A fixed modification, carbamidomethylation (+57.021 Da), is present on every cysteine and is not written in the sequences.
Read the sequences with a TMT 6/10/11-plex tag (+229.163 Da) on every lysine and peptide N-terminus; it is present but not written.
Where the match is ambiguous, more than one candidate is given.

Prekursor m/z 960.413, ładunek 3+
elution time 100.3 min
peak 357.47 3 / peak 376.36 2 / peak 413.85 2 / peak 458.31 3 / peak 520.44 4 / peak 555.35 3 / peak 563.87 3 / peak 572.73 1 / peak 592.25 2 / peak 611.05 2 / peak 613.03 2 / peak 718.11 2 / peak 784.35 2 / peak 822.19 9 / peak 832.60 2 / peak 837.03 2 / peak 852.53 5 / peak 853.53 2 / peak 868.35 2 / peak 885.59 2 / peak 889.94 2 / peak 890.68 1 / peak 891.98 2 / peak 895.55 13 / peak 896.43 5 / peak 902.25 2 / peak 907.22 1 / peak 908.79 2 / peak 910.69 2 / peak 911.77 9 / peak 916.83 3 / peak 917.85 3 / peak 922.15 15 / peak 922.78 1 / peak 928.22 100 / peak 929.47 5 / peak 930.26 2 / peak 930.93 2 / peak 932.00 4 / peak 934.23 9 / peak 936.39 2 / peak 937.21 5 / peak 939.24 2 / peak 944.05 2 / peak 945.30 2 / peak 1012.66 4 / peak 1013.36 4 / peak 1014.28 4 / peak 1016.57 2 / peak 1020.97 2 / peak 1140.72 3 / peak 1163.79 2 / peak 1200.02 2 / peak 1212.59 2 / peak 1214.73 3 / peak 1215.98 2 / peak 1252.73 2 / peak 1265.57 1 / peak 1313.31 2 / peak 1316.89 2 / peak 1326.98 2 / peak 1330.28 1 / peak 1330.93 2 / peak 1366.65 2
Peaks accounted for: y5 852.53, y6 1012.66, y8 1214.73, b5(2+) 520.44, b12(2+) 934.23, y13-H2O(2+) 911.77, b3-H3PO4(2+) 357.47, b12-H3PO4(2+) 885.59, precursor-H3PO4(3+) 928.22, y5+i 853.53
Proposed sequence: KGS(+79.97)LDS(+79.97)DNDDSDCPYSEK, fairly high, 90%; or KGS(+79.97)LDSDNDDS(+79.97)DCPYSEK, very low, 5%
Too few site-determining ions to place the modification firmly.
Modified residues: phosphorylation on S3 and phosphorylation on S6 | Calculated mass: 2878.2226 Da | Taxon: Mus musculus | Measured neutral mass: 2878.217 Da | Order taken from the database: K1-D5, S6-D10, S11-D12, P14-K18

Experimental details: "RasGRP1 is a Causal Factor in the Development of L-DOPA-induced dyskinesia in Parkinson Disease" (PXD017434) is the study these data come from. Taxonomy: Mus musculus. Sample details: material: striatum; treatment: L-DOPA; extract: phosphopeptide enrichment (Fe-NTA). The digest was prepared with trypsin. Mass spectrometer Orbitrap Fusion, fragmentation CID. Fragments were measured at unit resolution, so match them within 0.5 m/z.